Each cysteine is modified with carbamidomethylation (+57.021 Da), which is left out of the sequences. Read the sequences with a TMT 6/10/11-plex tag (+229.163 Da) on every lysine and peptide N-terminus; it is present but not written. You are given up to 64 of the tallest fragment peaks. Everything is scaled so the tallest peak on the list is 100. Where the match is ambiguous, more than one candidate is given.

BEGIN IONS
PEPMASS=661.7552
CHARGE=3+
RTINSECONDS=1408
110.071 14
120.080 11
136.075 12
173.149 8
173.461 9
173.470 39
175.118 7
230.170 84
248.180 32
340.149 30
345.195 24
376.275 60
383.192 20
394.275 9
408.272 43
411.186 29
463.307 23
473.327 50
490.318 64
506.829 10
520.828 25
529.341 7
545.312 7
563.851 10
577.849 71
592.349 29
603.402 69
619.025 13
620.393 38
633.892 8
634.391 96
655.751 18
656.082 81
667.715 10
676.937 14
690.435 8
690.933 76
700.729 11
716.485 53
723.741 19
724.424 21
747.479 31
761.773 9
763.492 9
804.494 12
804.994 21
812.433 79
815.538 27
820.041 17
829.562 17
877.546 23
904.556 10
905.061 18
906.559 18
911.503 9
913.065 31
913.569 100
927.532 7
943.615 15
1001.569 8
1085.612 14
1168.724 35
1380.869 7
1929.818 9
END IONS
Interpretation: DLKPQNLLINK, confident
PTMs: only the fixed ones | Error: -3.0 ppm | Share of listed intensity explained: 53% | Cleavages seen: 9 of 10 | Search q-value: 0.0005 | Source protein: Negative regulator of the PHO system (CTHT_0026030, G0S6A2) | Position in protein: 133-143 | Taxon: Chaetomium thermophilum
Annotation:
634.391  b7++
230.170  whole tag
656.082  precursor-NH3+++
690.933  b8++
577.849  b6++
603.402  y3+
490.318  y2+
376.275  y1+
716.485  y4+
408.272  b3++
1168.724  y8+
747.479  b9++
815.538  b3+
520.828  b5++
345.195  b1+
804.994  b10++ iso1
655.751  precursor-H2O+++
820.041  y10++
829.562  y5+
943.615  y6+
804.494  b10++
763.492  y9++
1380.869  b8+

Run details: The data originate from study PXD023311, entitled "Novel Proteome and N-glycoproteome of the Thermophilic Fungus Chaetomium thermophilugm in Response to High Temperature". Organism(s): Thermochaetoides thermophila. Proteins were cut into peptides with trypsin. Acquisition: HCD on Q Exactive Plus.